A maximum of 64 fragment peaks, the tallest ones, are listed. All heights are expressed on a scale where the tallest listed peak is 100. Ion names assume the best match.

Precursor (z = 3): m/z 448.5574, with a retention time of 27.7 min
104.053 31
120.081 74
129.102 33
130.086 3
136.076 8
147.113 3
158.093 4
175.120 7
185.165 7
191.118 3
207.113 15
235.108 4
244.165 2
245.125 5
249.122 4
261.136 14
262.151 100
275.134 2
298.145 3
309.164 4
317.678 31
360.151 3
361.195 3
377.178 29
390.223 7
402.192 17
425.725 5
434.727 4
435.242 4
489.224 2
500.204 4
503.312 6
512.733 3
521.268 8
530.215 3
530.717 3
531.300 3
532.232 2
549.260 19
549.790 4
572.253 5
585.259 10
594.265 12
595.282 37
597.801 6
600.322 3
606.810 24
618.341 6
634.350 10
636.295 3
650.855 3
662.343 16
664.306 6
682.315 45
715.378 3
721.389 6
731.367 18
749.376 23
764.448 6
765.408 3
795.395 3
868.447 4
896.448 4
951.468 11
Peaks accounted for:
| m/z | ion |
|---|---|
| 175.120 | y1 +R |
| 262.151 | y2 +S |
| 377.178 | y3 +D |
| 595.282 | y5 +FA |
| 298.145 | y5²⁺ |
| 682.315 | y6 +S |
| 795.395 | y7 +L |
| 549.790 | y9²⁺ +RF |
| 606.810 | y10²⁺ +N |
| 402.192 | b3 +MNR |
| 549.260 | b4 +F |
| 275.134 | b4²⁺ |
| 662.343 | b5 +L |
| 749.376 | b6 +S |
| 896.448 | b7 +F |
| 158.093 | y1-NH3 |
| 245.125 | y2-NH3 |
| 360.151 | y3-NH3 |
| 664.306 | y6-H2O |
| 597.801 | y10-H2O²⁺ |
| 532.232 | b4-NH3 |
| 731.367 | b6-H2O |
| 521.268 | a4 |
| 634.350 | a5 |
| 868.447 | a7 |
| 207.113 | internal SF-CO |
| 235.108 | internal SF |
| 531.300 | internal NRFL |
| 104.053 | imm(M) |
| 120.081 | imm(F) |
Leading candidate: MNRFLSFADSR
How sure: 99%
Monoisotopic mass: 1342.6452 Da; Error: +3.8 ppm; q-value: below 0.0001; Species: Akkermansia muciniphila; Order not shown by the fragments: none

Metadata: Organism of origin: Akkermansia muciniphila ATCC BAA-835. Sample details: strain: MucT (ATCC BAA-835); material: cells; medium: basal medium; treatment: vehicle control; time: 12 h. Cleavage enzyme: trypsin. MS2 spectra: HCD, acquired on Orbitrap Exploris 480.